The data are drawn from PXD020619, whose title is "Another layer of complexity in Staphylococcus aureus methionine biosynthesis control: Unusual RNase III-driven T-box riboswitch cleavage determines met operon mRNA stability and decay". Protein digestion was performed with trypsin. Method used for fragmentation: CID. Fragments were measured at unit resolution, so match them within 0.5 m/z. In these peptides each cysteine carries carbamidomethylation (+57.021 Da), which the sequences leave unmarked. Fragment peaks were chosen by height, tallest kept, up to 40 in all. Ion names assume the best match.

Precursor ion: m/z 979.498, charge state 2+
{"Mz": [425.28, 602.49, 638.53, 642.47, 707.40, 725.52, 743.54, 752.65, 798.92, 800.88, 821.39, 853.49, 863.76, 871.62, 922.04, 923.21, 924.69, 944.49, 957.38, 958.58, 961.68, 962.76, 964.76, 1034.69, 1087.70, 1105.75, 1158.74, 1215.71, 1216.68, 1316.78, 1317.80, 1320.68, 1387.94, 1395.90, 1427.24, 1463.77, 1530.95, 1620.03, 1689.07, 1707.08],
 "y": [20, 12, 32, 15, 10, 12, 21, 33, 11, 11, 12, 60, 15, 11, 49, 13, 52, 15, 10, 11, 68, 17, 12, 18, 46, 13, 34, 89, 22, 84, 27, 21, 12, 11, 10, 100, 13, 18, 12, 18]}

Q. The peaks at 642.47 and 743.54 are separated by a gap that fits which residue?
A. With a residue mass of 101.05, threonine (T) matches the gap of 101.07.

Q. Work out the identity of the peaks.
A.
y6	638.53
y7 +N	752.65
y8 +T	853.49
y9 +A	924.69
y10 +Y	1087.70
y11 +A	1158.74
y12 +G	1215.71
y13 +T	1316.78
y14 +F	1463.77
y16 +GV	1620.03
y17 +S	1707.08
y18++ +K[Label:13C(6)15N(2)]	922.04
b6	642.47
b7 +T	743.54
b9 +GA	871.62
b10 +Y	1034.69
b11 +A	1105.75
b13 +TN	1320.68
b15 +PL	1530.95
y17-H2O	1689.07
b7-H2O	725.52
y12 13C	1216.68
y13 13C	1317.80

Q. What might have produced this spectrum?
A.
1) DK[Label:13C(6)15N(2)]SGVFTGAYATNPLSGEK[Label:13C(6)15N(2)], very high, 99%

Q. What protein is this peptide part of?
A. Leucine--tRNA ligase (leuS, A6QHU1), residues 300 to 318.

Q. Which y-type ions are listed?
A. y6, y7, y8, y9, y10, y11, y12, y13, y14, y16, y17 and y18.